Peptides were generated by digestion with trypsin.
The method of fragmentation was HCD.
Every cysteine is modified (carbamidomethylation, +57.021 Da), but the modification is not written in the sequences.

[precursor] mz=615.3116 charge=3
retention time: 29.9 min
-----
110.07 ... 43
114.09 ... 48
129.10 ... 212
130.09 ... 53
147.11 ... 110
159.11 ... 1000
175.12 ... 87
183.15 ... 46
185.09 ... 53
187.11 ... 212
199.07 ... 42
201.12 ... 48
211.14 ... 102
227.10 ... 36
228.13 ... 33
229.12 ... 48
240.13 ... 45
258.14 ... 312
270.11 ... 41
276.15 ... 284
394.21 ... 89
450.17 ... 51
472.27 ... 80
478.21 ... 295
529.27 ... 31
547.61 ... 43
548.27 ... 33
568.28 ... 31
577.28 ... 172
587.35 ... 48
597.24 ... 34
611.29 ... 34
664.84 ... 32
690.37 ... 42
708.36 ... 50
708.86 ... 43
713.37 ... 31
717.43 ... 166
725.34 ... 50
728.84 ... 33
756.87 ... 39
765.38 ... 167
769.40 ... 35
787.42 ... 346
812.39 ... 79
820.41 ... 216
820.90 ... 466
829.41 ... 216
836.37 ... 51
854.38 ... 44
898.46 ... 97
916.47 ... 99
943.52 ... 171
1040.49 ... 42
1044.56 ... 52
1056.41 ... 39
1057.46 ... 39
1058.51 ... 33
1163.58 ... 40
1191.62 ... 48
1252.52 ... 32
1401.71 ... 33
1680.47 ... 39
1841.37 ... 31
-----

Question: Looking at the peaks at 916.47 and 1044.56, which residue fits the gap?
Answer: The gap amounts to 128.09; the matching residue is lysine (K) at residue mass 128.09.

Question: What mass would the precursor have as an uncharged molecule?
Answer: Taking the proton mass 1.00728 off the m/z and then multiplying by 3 gives 1842.913 Da.

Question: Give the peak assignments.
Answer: 147.11: y1 | 276.15: y2 | 478.21: y4 | 577.28: y5 | 690.37: y6 | 787.42: y7 | 394.21: y7++ | 916.47: y8 | 1044.56: y9 | 1191.62: y10 | 664.84: y11++ | 708.36: y12++ | 765.38: y13++ | 829.41: y14++ | 187.11: b2 | 129.10: y1-H2O | 130.09: y1-NH3 | 258.14: y2-H2O | 898.46: y8-H2O | 756.87: y13-NH3++ | 820.41: y14-H2O++ | 820.90: y14-NH3++ | 1040.49: b9-NH3 | 159.11: a2 | 183.15: internal PL-CO | 211.14: internal PL | 227.10: internal EP | 228.13: internal VQ | 110.07: imm H

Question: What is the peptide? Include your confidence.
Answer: SVQNSHFKEPLVSDEK
Certainty: 99%

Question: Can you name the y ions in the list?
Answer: y1, y2, y4, y5, y6, y7, y8, y9, y10, y11, y12, y13 and y14.